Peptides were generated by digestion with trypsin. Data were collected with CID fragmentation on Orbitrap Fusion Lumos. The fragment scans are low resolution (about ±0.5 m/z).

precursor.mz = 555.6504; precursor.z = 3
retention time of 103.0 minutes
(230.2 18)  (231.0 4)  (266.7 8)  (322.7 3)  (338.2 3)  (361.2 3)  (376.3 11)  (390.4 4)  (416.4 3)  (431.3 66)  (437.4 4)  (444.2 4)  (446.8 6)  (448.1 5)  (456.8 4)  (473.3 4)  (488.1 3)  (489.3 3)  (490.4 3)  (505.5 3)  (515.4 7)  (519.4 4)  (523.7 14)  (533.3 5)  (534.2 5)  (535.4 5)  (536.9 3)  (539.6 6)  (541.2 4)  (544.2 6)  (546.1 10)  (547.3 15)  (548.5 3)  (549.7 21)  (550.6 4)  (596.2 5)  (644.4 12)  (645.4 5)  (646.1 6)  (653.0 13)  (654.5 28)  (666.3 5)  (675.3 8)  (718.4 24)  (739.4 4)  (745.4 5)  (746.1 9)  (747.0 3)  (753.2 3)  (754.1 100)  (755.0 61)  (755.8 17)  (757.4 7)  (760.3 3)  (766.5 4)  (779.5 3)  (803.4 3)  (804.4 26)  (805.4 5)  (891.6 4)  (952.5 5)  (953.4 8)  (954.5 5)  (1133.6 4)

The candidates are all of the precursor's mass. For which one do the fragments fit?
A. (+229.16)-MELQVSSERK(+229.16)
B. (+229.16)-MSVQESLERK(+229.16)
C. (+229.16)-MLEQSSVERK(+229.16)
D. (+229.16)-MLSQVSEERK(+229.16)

(+229.16)-MSVQESLERK(+229.16), labeled B.

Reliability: confident
Identified fragments: [(266.7, "y(2) 2+"), (361.2, "b(1)"), (376.3, "y(1)"), (431.3, "y(5) 2+"), (448.1, "b(2)"), (547.3, "b(3)"), (548.5, "b(3) 13C"), (549.7, "precursor-H2O 3+"), (644.4, "y(3)-NH3 or y(9)-NH3 2+"), (653.0, "y(9) 2+"), (675.3, "b(4)"), (757.4, "y(4)-NH3"), (804.4, "b(5)"), (805.4, "b(5) 13C"), (891.6, "b(6)"), (1133.6, "b(8)")]